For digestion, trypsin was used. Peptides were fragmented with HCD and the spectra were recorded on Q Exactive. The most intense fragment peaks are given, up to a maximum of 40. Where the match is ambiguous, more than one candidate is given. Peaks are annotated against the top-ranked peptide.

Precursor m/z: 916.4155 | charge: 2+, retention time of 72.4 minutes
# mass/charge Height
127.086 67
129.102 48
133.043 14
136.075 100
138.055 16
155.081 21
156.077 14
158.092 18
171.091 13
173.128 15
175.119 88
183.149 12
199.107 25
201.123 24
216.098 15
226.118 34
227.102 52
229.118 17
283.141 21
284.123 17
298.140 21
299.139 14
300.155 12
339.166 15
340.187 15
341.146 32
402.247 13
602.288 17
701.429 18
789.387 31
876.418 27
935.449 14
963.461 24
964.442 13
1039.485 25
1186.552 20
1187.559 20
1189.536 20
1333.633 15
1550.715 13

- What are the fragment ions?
  y1 at 175.119, y7 at 789.387, y8 at 876.418, y9 at 1039.485, y10 at 1186.552, b2 at 155.081, b3 at 283.141, y1-NH3 at 158.092, a2 at 127.086, internal PQ at 226.118, internal PQD at 341.146, Y immonium at 136.075, y10 13C at 1187.559

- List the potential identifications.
  GPQDTFFYSPFGPSQ[Deamidated]R (90%)

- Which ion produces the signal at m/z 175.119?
  That's y1 at m/z 175.119, in other words the last residue (R), charge 1+.

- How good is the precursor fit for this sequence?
  Since the calculated m/z is 916.4179, the error works out to -2.7 ppm.

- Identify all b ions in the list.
  b2 and b3.

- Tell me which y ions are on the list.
  y1, y7, y8, y9 and y10.